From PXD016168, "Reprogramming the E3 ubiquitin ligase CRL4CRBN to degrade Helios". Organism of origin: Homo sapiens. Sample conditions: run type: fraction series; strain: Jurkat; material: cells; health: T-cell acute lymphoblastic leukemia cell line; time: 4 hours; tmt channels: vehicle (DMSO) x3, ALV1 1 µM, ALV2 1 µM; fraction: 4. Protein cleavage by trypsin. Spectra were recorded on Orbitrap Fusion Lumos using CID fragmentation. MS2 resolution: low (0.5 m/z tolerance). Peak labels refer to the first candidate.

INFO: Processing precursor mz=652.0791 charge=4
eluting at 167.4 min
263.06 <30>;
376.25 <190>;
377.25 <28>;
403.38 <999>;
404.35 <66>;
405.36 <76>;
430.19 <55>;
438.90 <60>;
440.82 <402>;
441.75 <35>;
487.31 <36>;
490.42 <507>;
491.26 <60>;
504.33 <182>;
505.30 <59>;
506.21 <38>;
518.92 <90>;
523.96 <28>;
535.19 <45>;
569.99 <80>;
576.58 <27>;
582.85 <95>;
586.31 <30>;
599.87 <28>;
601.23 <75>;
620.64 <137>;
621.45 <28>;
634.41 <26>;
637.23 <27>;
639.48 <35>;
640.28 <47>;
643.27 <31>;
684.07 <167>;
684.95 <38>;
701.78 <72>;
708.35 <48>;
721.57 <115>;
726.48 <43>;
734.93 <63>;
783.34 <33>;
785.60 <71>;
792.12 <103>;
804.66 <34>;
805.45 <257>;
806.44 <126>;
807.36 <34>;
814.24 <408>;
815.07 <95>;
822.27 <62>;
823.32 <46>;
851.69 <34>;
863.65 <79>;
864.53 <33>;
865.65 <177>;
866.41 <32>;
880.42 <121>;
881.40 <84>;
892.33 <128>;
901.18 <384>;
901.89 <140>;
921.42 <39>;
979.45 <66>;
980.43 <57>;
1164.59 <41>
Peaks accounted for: 376.25 = y1 +K[TMT6plex], 504.33 = y2 +Q, 708.35 = y4 +GF, 805.45 = y5 +P, 403.38 = y5++, 569.99 = y8++ +DFA, 620.64 = y9++ +T, 721.57 = y11++ +MA, 785.60 = y12++ +Q, 814.24 = y13++ +G, 863.65 = y14++ +V, 535.19 = b3 +[TMT6plex]-YAA, 880.42 = b6 +C[Carbamidomethyl]NA, 440.82 = b6++, 979.45 = b7 +V, 490.42 = b7++, 518.92 = b8++ +G, 1164.59 = b9 +Q, 582.85 = b9++, 684.07 = b11++ +MA, 792.12 = b13++ +TD, 865.65 = b14++ +F, 901.18 = b15++ +A, 487.31 = y2-NH3, 634.41 = y3-NH3, 892.33 = b15-H2O++ or b15-NH3++, 377.25 = y1 13C, 505.30 = y2 13C, 806.44 = y5 13C, 881.40 = b6 13C
Candidate: [TMT6plex]-YAAC[Carbamidomethyl]NAVGQMATDFAPGFQK[TMT6plex] (very high, 99%)
Molecular formula: C110[13C]8H179N27[15N]2O33S2; Error: +0.1 ppm; Share of listed intensity explained: 76%; Backbone bonds with an ion: 13 of 19; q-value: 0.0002; Protein match: Importin-5 (IPO5, O00410); Order taken from the database: Y1-A3, C4-A6, M10-A11, G17-F18